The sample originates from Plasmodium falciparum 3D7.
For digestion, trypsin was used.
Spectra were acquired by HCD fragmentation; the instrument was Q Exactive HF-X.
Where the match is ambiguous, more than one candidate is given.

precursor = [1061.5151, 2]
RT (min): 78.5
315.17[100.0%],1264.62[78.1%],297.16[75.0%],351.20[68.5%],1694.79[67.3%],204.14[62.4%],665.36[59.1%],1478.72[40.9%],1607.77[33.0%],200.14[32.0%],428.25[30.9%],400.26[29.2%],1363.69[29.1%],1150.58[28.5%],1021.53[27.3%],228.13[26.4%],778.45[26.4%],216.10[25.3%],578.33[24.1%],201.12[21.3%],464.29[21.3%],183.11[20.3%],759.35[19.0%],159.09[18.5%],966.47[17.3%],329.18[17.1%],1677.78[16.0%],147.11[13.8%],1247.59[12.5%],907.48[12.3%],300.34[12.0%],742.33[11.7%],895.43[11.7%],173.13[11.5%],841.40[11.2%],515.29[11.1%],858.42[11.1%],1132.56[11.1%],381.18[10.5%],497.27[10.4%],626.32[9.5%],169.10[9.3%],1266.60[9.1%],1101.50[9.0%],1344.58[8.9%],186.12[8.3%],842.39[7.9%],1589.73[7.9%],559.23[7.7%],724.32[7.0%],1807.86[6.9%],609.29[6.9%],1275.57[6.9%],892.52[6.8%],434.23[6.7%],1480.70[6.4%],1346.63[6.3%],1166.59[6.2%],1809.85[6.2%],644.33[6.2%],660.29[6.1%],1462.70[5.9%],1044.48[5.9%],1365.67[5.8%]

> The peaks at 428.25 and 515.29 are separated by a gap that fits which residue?
That is a gap of 87.04, so it matches serine (S) (residue mass 87.03).

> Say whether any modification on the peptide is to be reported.
No, there is none to report.

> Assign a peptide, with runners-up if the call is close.
VTNLSEDVNENELSNLFGK - 0.99

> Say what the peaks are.
147.11: y1, 173.13: a2, 183.11: b2-H2O, 186.12: y2-H2O, 200.14: internal NL-CO, 201.12: b2, 204.14: y2, 216.10: internal TN, 228.13: internal NL, 297.16: b3-H2O, 315.17: b3, 329.18: internal TNL, 351.20: y3, 400.26: a4, 428.25: b4, 464.29: y4, 497.27: b5-H2O, 515.29: b5, 578.33: y5, 626.32: b6-H2O, 644.33: b6, 665.36: y6, 742.33: b7-NH3, 759.35: b7, 778.45: y7, 841.40: b8-NH3, 858.42: b8, 895.43: y16-H2O^2, 907.48: y8, 1021.53: y9, 1132.56: y10-H2O, 1150.58: y10, 1247.59: y11-NH3, 1264.62: y11, 1344.58: b12, 1363.69: y12, 1478.72: y13, 1607.77: y14, 1677.78: y15-NH3, 1694.79: y15, 1807.86: y16

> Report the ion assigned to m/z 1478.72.
That peak, m/z 1478.72, is y13: the last 13 residues (DVNENELSNLFGK), charge 1+.

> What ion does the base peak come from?
The m/z 315.17 peak is b3, meaning the first 3 residues (VTN), charge 1+.

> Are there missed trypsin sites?
No missed cleavages.